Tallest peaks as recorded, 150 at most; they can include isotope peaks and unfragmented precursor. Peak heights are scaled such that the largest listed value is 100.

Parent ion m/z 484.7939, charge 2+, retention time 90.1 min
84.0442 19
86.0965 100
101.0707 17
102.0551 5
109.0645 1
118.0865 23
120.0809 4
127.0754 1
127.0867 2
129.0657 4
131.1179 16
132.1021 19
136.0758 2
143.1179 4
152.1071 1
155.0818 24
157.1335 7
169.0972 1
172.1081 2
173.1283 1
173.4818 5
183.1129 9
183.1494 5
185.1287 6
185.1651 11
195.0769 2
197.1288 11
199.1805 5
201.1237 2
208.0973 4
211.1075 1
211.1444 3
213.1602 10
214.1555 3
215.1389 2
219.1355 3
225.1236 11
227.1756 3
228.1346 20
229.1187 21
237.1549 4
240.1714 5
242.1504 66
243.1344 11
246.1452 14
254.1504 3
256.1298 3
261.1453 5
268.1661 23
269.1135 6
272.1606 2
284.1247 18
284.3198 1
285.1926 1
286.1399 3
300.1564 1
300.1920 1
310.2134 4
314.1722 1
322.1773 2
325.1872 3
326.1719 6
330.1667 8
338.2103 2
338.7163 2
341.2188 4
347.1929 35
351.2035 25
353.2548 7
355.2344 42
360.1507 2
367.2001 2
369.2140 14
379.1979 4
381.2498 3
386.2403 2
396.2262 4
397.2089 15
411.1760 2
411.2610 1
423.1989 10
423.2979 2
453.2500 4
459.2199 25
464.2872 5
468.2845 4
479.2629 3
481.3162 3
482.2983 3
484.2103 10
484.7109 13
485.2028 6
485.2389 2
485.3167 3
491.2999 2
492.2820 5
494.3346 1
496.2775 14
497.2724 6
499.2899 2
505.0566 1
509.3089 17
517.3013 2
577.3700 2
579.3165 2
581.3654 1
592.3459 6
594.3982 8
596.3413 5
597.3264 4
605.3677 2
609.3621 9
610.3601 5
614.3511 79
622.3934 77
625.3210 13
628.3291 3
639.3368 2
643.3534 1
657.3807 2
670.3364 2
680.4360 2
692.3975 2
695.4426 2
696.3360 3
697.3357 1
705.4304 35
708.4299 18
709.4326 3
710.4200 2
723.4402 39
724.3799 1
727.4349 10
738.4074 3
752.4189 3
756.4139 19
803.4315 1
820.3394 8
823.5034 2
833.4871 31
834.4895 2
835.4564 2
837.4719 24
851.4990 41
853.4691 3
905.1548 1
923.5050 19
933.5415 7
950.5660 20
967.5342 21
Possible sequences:
1) LQLPGLTQV (prob. 0.99)
Chemical formula: C44H77N11O13 | Calculated monoisotopic mass: 967.5702 Da | Intensity explained: 59% | Bond coverage: 7 of 8 | Taxon: Homo sapiens | Precursor neutral mass: 967.573 Da
Annotated peaks:
mz,ion
84.0442,imm Q-17
86.0965,imm L/I
101.0707,imm Q
118.0865,y1
127.0867,int. PG-28
155.0818,int. PG
183.1494,int. LP-28
197.1288,int. LT-18
211.1444,int. LP
214.1555,a2
215.1389,int. LT
225.1236,b2-17
228.1346,y2-18
229.1187,y2-17
242.1504,b2
246.1452,y2
254.1504,int. GLT-18
268.1661,int. LPG
272.1606,int. GLT
330.1667,y3-17
338.2103,b3-17
347.1929,y3
355.2344,b3
369.2140,int. PGLT
381.2498,int. LPGL
396.2262,int. QLPG
481.3162,a5
491.2999,b5-18
492.2820,b5-17
497.2724,int. PGLTQ
499.2899,y5-18
509.3089,b5
517.3013,y5
594.3982,a6
596.3413,y6-18
597.3264,y6-17
605.3677,b6-17
614.3511,y6
622.3934,b6
695.4426,a7
705.4304,b7-18
723.4402,b7
727.4349,y7
823.5034,a8
833.4871,b8-18
834.4895,b8-18+i
851.4990,b8
Likely co-fragmented peptide: ALEPIDITV/2 at m/z 485.78, with b2 185.1287, y2 219.1355, b3 314.1722, b6 639.3368, y6 657.3807, b7 752.4189, b8 853.4691

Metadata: Species: Homo sapiens. Sample conditions: run type: fraction series; strain: SK-N-MC expressing HLA-A*02:01; material: cells; health: Ewing sarcoma; treatment: untreated; extract: HLA class I peptides (bb7.2 immunoprecipitation); fraction: 7. The peptides went into the measurement without being digested by a protease. The mass spectrometer used for acquisition was Orbitrap Fusion.